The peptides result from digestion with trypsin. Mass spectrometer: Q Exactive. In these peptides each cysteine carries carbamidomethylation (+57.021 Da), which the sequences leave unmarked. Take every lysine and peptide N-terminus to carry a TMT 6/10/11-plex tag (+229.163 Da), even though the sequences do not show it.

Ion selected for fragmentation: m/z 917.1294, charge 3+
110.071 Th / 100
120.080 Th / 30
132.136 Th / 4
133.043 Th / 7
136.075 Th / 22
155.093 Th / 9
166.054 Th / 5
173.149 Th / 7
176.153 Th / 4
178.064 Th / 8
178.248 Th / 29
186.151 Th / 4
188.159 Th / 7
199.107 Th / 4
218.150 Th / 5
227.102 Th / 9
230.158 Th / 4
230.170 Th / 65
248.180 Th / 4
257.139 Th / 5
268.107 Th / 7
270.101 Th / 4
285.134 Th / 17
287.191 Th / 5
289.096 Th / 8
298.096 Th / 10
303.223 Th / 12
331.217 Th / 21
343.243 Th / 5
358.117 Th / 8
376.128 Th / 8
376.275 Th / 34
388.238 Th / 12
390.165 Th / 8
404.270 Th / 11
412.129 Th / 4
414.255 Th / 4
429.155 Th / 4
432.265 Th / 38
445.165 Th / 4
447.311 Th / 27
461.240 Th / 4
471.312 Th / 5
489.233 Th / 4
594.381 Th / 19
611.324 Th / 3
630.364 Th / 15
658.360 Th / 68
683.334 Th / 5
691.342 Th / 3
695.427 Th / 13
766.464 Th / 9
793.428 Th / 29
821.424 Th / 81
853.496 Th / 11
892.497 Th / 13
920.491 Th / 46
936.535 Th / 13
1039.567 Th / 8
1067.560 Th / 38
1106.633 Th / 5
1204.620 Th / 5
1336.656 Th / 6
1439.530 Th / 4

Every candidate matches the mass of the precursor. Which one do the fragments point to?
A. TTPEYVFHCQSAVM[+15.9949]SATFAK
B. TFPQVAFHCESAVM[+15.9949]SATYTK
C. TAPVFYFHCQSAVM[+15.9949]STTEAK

Best fit: A
Per candidate, the matched b and y ions number 13 for A, 2 for B and 3 for C.

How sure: high
Ion assignments: {"immonium H": 110.071, "b5+": 821.424, "b4+": 658.360, "whole tag": 230.170, "b6+": 920.491, "b7+": 1067.560, "b2+": 432.265, "y1+": 376.275, "immonium F": 120.080, "a5+": 793.428, "y2+": 447.311, "immonium Y": 136.075, "b1+": 331.217, "y3+": 594.381, "int FH": 285.134, "a4+": 630.364, "y4+": 695.427, "y7-CH4SO+": 936.535, "a6+": 892.497, "a1+": 303.223, "y6+": 853.496, "a2+": 404.270, "int HC": 298.096, "int PE": 227.102, "y5+": 766.464, "int CQS": 376.128, "int CQS-H2O": 358.117, "a7+": 1039.567, "int PEY": 390.165, "int CQ": 289.096, "immonium C(cam)": 133.043, "int FH-CO": 257.139, "y9-CH4SO+": 1106.633, "b8+": 1204.620, "int TP": 199.107, "b2-H2O+": 414.255, "int FHC": 445.165, "int HC-CO": 270.101, "int PEYV": 489.233}